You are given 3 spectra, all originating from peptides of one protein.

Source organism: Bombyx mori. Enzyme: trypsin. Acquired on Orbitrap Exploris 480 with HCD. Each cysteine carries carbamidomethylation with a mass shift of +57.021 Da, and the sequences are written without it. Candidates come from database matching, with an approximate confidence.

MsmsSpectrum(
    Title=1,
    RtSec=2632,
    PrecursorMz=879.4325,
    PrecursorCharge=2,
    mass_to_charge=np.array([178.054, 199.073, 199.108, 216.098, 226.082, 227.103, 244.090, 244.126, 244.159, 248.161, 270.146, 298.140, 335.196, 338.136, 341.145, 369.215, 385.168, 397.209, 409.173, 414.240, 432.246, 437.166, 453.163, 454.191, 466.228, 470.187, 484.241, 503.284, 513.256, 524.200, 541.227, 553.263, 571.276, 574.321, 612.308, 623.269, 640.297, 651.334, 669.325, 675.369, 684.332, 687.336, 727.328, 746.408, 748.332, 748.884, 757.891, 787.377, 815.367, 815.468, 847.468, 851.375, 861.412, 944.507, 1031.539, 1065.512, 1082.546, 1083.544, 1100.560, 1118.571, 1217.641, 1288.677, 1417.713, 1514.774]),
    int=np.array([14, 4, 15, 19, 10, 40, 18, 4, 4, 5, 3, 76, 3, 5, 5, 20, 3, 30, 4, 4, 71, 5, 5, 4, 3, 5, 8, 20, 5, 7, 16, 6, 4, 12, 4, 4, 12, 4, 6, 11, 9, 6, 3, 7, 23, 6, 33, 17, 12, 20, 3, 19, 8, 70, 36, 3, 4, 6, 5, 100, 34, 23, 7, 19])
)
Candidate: NEPEAVSSPTATAAPSTK [0.99]
What each peak is: PT internal at 199.108 | a2 at 216.098 | b2-H2O at 226.082 | EP internal at 227.103 | b2 at 244.090 | y2 at 248.161 | PTA internal at 270.146 | PEA internal at 298.140 | y3 at 335.196 | b3 at 341.145 | PEAV internal at 397.209 | y4-H2O at 414.240 | y4 at 432.246 | b4-NH3 at 453.163 | b4 at 470.187 | PEAVS internal at 484.241 | y5 at 503.284 | b5-NH3 at 524.200 | b5 at 541.227 | PEAVSS internal at 571.276 | y6 at 574.321 | b6-NH3 at 623.269 | b6 at 640.297 | y7 at 675.369 | b7 at 727.328 | y8 at 746.408 | y16-H2O++ at 748.884 | y16++ at 757.891 | y10 at 944.507 | y11 at 1031.539 | y12-H2O at 1100.560 | y12 at 1118.571 | y13 at 1217.641 | y14 at 1288.677 | y15 at 1417.713 | y16 at 1514.774

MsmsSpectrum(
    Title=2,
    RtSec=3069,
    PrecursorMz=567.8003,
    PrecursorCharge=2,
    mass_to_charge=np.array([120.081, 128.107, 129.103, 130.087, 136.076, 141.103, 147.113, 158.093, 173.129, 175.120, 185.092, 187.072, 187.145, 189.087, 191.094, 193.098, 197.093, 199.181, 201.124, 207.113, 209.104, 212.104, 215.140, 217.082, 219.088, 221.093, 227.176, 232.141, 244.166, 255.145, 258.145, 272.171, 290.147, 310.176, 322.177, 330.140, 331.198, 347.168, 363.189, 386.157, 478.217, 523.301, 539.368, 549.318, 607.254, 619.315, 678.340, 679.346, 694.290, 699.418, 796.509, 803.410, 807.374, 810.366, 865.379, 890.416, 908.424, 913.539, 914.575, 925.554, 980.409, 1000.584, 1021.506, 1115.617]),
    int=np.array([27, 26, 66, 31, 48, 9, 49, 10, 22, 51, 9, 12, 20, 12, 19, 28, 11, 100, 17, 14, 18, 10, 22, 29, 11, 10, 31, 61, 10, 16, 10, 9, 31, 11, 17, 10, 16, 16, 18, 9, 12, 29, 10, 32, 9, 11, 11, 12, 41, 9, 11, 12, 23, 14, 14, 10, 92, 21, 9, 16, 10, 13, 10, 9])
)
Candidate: IITLSEDSEK [0.99]
What each peak is: y1-H2O at 129.103 | y1-NH3 at 130.087 | y1 at 147.113 | a2 at 199.181 | b2 at 227.176 | y2-H2O at 258.145 | y3 at 363.189 | y4 at 478.217 | y5 at 607.254 | y6 at 694.290 | y7 at 807.374 | y8-H2O at 890.416 | y8 at 908.424 | y9 at 1021.506

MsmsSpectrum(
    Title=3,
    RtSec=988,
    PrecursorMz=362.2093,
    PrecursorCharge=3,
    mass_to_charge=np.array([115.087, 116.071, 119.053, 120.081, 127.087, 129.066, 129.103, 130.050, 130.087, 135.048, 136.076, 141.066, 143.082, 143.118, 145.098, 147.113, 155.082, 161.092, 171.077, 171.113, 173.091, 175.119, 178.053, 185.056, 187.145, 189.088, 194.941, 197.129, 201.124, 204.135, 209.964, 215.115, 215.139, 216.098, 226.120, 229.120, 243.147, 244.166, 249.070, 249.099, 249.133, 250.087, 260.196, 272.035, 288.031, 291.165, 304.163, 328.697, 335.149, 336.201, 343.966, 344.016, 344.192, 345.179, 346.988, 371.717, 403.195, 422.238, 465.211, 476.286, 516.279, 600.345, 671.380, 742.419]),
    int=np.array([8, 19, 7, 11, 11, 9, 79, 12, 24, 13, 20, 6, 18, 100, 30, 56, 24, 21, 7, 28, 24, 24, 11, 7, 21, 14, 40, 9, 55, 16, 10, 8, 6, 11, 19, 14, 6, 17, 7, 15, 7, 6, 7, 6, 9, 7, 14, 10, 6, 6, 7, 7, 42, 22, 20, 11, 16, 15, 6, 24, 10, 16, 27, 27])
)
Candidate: AVATAANNKPK [0.99]
What each peak is: y1-H2O at 129.103 | y1-NH3 at 130.087 | a2 at 143.118 | y1 at 147.113 | b2 at 171.113 | y2 at 244.166 | y6++ at 336.201 | y7++ at 371.717 | y8++ at 422.238 | y5 at 600.345 | y6 at 671.380 | y7 at 742.419

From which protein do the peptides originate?
Eukaryotic translation initiation factor 5 (733088, Q0ZB74).

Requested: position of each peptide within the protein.
NEPEAVSSPTATAAPSTK (192-209), IITLSEDSEK (249-258), AVATAANNKPK (440-450).

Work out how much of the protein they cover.
Residue count: 39 covered of 463 total (8%).